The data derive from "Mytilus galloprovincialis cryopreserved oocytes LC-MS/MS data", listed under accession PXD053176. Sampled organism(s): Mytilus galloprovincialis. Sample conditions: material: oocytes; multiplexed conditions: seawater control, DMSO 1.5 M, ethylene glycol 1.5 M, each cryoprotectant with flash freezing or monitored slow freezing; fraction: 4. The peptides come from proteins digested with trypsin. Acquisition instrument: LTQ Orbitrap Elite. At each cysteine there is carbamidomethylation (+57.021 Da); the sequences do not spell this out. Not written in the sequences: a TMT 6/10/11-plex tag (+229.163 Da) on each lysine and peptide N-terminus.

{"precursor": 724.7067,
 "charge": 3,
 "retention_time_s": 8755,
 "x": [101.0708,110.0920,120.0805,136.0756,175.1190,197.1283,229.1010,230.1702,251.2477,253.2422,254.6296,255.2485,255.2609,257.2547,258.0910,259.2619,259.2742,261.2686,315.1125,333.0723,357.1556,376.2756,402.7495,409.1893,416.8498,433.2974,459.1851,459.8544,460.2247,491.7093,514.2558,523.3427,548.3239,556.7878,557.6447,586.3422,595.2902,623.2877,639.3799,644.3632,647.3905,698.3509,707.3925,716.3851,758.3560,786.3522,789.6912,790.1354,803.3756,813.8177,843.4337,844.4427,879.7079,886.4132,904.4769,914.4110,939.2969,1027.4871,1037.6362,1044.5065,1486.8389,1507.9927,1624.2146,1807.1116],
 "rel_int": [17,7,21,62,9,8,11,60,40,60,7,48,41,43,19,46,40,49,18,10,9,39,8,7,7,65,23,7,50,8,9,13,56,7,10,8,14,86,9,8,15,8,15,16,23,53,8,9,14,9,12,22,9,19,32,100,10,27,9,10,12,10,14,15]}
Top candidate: DDYYQIQLPCVN[Deamidated]GK, confident
Formula: C91[13C]8H152N20[15N]2O30S
Mass error: +0.4 ppm
Intensity explained: 47%
Bond coverage: 10 of 13
Source protein: MRH domain-containing protein (MGAL_10B020092, A0A8B6GV17)
Protein positions: 110-123
Protein's organism: Mytilus galloprovincialis
Observed mass: 2171.098 Da
What each peak is: 914.4110 -> b5, 623.2877 -> b3, 433.2974 -> y2, 136.0756 -> imm Y, 230.1702 -> intact tag, 548.3239 -> y3, 786.3522 -> b4, 460.2247 -> b2, 376.2756 -> y1, 904.4769 -> y6, 1027.4871 -> b6, 758.3560 -> a4, 886.4132 -> a5, 101.0708 -> imm Q, 647.3905 -> y4, 595.2902 -> a3